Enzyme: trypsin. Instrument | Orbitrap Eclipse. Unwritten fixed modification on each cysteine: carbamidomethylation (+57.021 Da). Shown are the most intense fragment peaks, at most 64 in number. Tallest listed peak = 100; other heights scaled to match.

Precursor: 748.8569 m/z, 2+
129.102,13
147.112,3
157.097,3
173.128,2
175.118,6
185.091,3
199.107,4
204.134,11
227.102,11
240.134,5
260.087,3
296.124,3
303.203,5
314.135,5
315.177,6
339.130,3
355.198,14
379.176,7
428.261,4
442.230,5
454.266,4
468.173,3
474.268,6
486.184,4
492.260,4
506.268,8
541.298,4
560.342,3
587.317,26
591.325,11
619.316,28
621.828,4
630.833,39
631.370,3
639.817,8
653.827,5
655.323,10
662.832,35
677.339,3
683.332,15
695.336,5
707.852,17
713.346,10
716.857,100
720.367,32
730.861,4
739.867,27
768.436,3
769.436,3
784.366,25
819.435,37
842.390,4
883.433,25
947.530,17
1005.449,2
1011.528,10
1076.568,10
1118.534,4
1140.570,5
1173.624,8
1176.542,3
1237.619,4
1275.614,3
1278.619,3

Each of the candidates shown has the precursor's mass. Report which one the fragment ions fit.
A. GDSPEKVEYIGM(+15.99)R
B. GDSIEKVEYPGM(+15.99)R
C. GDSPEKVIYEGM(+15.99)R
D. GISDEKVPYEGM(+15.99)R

A.

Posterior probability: 0.99
Labelled peaks: y1 = 175.118, b3 = 260.087, int SPE-H2O = 296.124, int SPE = 314.135, y3-CH4SO = 315.177, b4-H2O = 339.130, int PEK = 355.198, y3 = 379.176, y4-CH4SO = 428.261, int SPEK = 442.230, int PEKV = 454.266, b5-H2O = 468.173, y8-CH4SO²⁺ = 474.268, b5 = 486.184, y4 = 492.260, y8²⁺ = 506.268, y10-CH4SO²⁺ = 587.317, y5-CH4SO = 591.325, y10²⁺ = 619.316, y11-CH4SO²⁺ = 630.833, y11-H2O²⁺ = 653.827, y5 = 655.323, y11²⁺ = 662.832, b7-H2O = 695.336, b7 = 713.346, prec-CH4SO²⁺ = 716.857, y6-CH4SO = 720.367, y6 = 784.366, y7-CH4SO = 819.435, b8 = 842.390, y7 = 883.433, y8-CH4SO = 947.530, b9 = 1005.449, y8 = 1011.528, y9-CH4SO = 1076.568, b10 = 1118.534, y9 = 1140.570, y10-CH4SO = 1173.624, y10 = 1237.619